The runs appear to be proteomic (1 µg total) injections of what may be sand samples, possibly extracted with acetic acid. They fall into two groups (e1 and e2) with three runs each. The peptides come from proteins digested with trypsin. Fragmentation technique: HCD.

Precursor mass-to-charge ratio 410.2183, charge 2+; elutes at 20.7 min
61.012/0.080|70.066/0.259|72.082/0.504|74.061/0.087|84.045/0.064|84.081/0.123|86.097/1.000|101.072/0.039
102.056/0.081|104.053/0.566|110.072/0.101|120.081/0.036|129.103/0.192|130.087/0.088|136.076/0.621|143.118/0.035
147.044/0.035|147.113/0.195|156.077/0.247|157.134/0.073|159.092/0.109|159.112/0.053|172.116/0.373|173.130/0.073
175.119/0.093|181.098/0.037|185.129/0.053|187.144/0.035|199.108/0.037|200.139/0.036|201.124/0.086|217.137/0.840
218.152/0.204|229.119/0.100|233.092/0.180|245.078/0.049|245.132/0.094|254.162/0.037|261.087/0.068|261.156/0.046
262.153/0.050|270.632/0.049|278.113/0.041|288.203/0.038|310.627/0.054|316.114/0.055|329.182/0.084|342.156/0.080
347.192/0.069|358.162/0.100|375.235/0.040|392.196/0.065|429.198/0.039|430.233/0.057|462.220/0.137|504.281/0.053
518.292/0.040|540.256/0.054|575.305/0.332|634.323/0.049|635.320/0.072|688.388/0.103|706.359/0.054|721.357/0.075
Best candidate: MIIDEAK
Confidence: confident
Mods: none
Molecular formula: C35H62N8O12S
Precursor error: +1.5 ppm
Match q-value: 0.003
Peaks accounted for: 147.113: y1 | 218.152: y2 | 347.192: y3 | 462.220: y4 | 575.305: y5 | 688.388: y6 | 245.132: b2 | 129.103: y1-H2O | 130.087: y1-NH3 | 200.139: y2-H2O | 201.124: y2-NH3 | 329.182: y3-H2O | 217.137: a2 | 229.119: int. ID | 245.078: int. DE | 316.114: int. DEA | 358.162: int. IDE | 429.198: int. IDEA | 84.045: immonium E-H2O | 84.081: immonium K-NH3 | 86.097: immonium L/I | 102.056: immonium E | 104.053: immonium M